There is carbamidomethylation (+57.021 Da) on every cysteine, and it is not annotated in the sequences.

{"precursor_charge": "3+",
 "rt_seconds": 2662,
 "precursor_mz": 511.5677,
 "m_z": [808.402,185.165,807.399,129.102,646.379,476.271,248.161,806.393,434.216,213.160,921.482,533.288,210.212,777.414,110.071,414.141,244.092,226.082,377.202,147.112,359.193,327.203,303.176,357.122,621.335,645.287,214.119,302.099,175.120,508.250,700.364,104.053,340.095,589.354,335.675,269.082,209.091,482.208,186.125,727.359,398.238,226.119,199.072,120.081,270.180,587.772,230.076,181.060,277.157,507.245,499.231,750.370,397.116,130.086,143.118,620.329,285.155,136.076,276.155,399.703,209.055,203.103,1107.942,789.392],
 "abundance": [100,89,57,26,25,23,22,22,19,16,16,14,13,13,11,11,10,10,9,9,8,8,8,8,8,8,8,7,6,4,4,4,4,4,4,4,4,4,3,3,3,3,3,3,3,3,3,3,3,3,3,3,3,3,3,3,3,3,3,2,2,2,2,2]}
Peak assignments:
M immonium: 104.05
H immonium: 110.07
F immonium: 120.08
y(1): 175.12
b(2)-H2O: 226.12
y(3): 303.18
y(6)++: 335.68
y(8)++: 399.70
y(4): 434.22
y(5): 533.29
y(11)++: 587.77
y(12)++: 645.29
y(7): 727.36
Ranking:
* DKDNFDAGHVMGAR - 90%
Modified residues: none
Formula: C63H97N21O22S
Calculated mass: 1531.6838 Da
Order not fixed by the main ion series: D1-K2, N4-D6, G12-A13
Probably mixed in: ENMGIVETK, 2+, precursor 510.75. Ions: y(1) 147.11, b(2) 244.09, y(2) 248.16, y(3) 377.20, y(4) 476.27, y(5) 589.35, y(6) 646.38, y(7) 777.41

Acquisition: Recorded for this sample: organism: Liquorilactobacillus hordei; strain: TMW 1.1822; material: whole culture cells; treatment: none (single culture); time: 10 hour; medium: water kefir medium. Proteolytic enzyme: trypsin. Instrument: Q Exactive HF (fragmentation by HCD).